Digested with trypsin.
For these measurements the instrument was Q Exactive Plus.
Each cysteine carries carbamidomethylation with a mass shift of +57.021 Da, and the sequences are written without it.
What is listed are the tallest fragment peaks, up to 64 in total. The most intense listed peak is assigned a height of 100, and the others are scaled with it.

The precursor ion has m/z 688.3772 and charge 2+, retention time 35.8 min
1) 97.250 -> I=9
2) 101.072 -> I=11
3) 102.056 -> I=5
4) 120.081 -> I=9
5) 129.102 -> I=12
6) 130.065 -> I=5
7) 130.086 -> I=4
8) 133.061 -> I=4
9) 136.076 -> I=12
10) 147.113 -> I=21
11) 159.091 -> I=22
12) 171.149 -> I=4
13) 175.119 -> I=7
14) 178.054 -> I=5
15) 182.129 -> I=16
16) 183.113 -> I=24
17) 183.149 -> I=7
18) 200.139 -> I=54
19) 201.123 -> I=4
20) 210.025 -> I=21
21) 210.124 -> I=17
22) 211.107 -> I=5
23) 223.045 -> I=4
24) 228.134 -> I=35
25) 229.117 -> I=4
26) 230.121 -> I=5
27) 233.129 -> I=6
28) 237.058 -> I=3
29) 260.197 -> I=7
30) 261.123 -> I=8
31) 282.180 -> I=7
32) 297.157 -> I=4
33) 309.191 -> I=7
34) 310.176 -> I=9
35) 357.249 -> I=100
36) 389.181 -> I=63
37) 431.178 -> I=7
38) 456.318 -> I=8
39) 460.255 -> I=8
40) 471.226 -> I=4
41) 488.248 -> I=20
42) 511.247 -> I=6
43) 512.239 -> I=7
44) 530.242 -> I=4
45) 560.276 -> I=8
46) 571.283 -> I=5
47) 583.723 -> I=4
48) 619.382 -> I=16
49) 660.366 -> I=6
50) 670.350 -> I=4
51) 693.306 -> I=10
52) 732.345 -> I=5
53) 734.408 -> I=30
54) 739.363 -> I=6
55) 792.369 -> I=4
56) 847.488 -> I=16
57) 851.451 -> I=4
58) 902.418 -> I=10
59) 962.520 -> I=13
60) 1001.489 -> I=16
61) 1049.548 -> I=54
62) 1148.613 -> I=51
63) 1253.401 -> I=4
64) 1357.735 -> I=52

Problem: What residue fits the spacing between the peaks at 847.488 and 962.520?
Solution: They sit 115.032 apart, and that matches aspartate (D) (residue mass 115.027).

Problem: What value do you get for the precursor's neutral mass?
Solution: Result 1374.740 Da; calc: (m/z − 1.00728) × 2.

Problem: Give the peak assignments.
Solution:
- a1, 101.072
- y1-18, 129.102
- y1-17, 130.086
- Imm-Y, 136.076
- y1, 147.113
- a2, 200.139
- int. DI-28, 201.123
- b2-18, 210.124
- b2-17, 211.107
- b2, 228.134
- int. DI, 229.117
- y2, 260.197
- b3-18, 309.191
- b3-17, 310.176
- y3, 357.249
- int. SDID, 431.178
- y4, 456.318
- b5-18, 511.247
- b5-17, 512.239
- y5, 619.382
- y6, 734.408
- b7-18, 739.363
- y7, 847.488
- b8-18, 902.418
- y8, 962.520
- b9-18, 1001.489
- y9, 1049.548
- y10, 1148.613

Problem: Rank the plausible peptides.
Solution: QVVSDIDYVPLK
ID confidence: 99%

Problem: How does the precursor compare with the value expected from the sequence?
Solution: The theoretical value, m/z 688.3770, yields a relative error of +0.3 ppm.

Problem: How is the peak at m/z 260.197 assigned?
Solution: For m/z 260.197, the assignment is y2: the last 2 residues (LK), charge 1+.